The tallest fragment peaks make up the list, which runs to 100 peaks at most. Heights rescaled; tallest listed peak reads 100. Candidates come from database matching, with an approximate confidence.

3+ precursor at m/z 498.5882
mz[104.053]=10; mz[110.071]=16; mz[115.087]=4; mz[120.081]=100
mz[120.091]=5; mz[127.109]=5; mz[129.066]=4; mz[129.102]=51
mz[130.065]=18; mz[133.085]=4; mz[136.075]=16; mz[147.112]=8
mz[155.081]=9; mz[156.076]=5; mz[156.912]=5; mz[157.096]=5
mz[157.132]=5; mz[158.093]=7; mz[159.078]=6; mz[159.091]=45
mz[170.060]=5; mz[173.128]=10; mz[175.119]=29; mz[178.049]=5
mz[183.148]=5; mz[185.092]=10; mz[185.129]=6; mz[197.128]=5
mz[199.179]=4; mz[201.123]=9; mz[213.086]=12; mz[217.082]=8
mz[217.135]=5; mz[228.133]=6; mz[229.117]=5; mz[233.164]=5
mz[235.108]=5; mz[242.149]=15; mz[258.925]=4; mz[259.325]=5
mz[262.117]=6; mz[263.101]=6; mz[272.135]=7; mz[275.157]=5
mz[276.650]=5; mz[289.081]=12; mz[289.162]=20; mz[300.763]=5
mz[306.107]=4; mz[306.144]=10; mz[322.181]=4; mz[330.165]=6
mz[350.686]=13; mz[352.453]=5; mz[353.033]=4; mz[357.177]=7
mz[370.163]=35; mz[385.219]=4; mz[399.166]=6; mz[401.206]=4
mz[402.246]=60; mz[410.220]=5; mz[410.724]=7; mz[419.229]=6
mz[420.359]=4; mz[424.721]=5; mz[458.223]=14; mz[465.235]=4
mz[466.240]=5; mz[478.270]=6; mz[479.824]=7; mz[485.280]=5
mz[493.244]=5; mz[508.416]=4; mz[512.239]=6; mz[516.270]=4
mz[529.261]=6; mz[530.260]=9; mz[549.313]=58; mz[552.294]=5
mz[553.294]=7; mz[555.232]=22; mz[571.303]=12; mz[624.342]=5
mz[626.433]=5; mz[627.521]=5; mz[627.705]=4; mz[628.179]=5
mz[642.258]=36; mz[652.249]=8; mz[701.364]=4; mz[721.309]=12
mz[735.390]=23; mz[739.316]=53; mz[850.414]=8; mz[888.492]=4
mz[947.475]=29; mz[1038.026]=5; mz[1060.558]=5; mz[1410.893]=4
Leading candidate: TDIQIALPSGCYGR (probable, 90%)
Elemental formula: C64H104N18O21S
Calculated mass: 1492.7344 Da
Precursor error: +5.6 ppm
Matched intensity: 24%
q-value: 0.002
Protein match: Deoxyuridine 5'-triphosphate nucleotidohydrolase, mitochondrial (DUT, P33316)
Location: 156-169
Interpreted peaks: y7 at 739.316, y6 at 642.258, y7^2+ at 370.163, y1 at 175.119, y5 at 555.232, Imm-Y at 136.075, b4 at 458.223, y7-H2O at 721.309, b5 at 571.303, b2 at 217.082, y1-NH3 at 158.093, b5-H2O at 553.294, int(DIQ) at 357.177, b3 at 330.165, b6-H2O at 624.342

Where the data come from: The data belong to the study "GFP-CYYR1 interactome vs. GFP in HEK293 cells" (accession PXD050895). This sample is of Homo sapiens origin. Experimental condition: strain: HEK293; material: cell lysate; extract: GFP-Trap affinity pull-down. Protein cleavage by trypsin. The mass spectrometer used was Q Exactive HF-X, with HCD as the fragmentation method.